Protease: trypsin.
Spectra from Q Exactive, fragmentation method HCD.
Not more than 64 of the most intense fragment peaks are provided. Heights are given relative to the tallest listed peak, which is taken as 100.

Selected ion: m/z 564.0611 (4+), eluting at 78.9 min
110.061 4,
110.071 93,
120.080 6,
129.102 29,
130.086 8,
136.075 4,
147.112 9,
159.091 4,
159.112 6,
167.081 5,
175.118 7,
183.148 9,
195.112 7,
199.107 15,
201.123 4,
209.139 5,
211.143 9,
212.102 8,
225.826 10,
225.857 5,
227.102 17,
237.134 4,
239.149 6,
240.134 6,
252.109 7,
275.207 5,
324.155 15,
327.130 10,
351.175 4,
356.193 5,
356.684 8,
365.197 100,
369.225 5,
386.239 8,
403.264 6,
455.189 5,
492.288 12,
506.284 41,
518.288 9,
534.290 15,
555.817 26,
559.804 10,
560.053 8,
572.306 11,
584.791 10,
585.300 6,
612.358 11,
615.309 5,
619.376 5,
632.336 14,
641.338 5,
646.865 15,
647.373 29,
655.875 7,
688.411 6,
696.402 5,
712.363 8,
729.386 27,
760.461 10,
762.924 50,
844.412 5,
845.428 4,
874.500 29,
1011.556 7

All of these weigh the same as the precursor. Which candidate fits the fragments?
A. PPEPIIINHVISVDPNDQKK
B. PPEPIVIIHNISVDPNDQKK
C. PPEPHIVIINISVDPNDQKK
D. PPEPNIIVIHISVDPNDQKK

PPEPIIINHVISVDPNDQKK, listed as A. The b and y ions that match come to 21 for A, 16 for B, 15 for C and 15 for D.

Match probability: 99%
Fragment assignments:
mz,ion
147.112,y1 +K
275.207,y2 +K
403.264,y3 +Q
518.288,y4 +D
632.336,y5 +N
729.386,y6 +P
365.197,y6^2
844.412,y7 +D
572.306,y10^2 +ISV
195.112,b2 +PP
324.155,b3 +E
534.290,b5 +PI
647.373,b6 +I
760.461,b7 +I
874.500,b8 +N
1011.556,b9 +H
506.284,b9^2
555.817,b10^2 +V
612.358,b11^2 +I
655.875,b12^2 +S
762.924,b14^2 +VD
129.102,y1-H2O
130.086,y1-NH3
386.239,y3-NH3
615.309,y5-NH3
712.363,y6-NH3
356.193,y6-H2O^2
356.684,y6-NH3^2
646.865,b12-H2O^2
696.402,b13-H2O^2
619.376,a6
559.804,precursor-NH3^4
183.148,internal PI-CO
199.107,internal PE-CO
201.123,internal IS
209.139,internal HV-CO
211.143,internal PI
212.102,internal PN
227.102,internal PE
237.134,internal HV
252.109,internal NH
327.130,internal DPN
351.175,internal NHV
455.189,internal PNDQ
688.411,internal PIIINH
110.071,imm. H
560.053,precursor-NH3^4 13C